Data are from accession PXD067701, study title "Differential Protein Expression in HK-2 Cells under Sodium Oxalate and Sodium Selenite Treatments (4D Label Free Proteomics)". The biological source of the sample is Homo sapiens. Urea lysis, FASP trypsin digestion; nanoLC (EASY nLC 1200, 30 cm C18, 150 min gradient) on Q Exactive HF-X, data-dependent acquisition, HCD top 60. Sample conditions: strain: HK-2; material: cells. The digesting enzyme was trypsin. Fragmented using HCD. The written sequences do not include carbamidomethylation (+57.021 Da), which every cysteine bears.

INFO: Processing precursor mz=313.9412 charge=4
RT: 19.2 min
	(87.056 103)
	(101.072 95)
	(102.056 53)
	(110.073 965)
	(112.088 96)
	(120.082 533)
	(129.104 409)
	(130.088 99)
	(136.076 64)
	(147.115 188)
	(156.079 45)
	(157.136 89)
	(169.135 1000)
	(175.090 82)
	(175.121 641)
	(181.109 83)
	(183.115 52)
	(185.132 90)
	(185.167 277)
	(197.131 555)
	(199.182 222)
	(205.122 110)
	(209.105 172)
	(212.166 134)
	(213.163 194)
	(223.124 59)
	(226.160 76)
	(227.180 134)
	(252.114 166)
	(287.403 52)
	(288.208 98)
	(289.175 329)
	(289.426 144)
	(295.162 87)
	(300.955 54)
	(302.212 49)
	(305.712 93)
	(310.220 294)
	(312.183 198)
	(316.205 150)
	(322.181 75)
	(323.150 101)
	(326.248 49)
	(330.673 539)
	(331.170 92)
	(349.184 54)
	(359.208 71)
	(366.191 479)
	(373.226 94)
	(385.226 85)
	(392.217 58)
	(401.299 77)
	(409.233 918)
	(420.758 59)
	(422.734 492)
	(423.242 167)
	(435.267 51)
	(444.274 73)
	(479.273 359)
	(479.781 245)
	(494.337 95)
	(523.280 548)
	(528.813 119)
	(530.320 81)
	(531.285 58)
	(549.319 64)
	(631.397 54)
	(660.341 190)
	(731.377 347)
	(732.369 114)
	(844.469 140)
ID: VPVLLAHNPHR
Est. probability: 99%
Alternative assignments: none in contention
Modified residues: none
Elemental formula: C57H93N19O13
Bonds covered: 10 of 10
Source protein: Neutral alpha-glucosidase AB (GANAB, Q14697)
Organism: Homo sapiens
Measured neutral mass: 1251.736 Da
Order not fixed by the main ion series: none
Fragment annotation:
  87.056 N immonium
  110.073 H immonium
  112.088 R-NH3 immonium
  157.136 LA-CO internal
  169.135 a2
  175.121 y1
  181.109 AH-CO internal
  185.132 LA internal
  185.167 VL-CO internal
  197.131 b2
  199.182 LL-CO internal
  205.122 y3++
  209.105 AH internal
  213.163 VL internal
  227.180 LL internal
  252.114 HN internal
  289.175 y10++++
  289.426 y10++++ M+1
  312.183 y2
  323.150 AHN internal
  326.248 VLL internal
  330.673 y5++
  366.191 y6++
  385.226 y10+++
  409.233 y3
  422.734 y7++
  479.273 y8++
  494.337 PVLLA internal
  523.280 y4
  528.813 y9++
  631.397 PVLLAH internal
  660.341 y5
  731.377 y6
  844.469 y7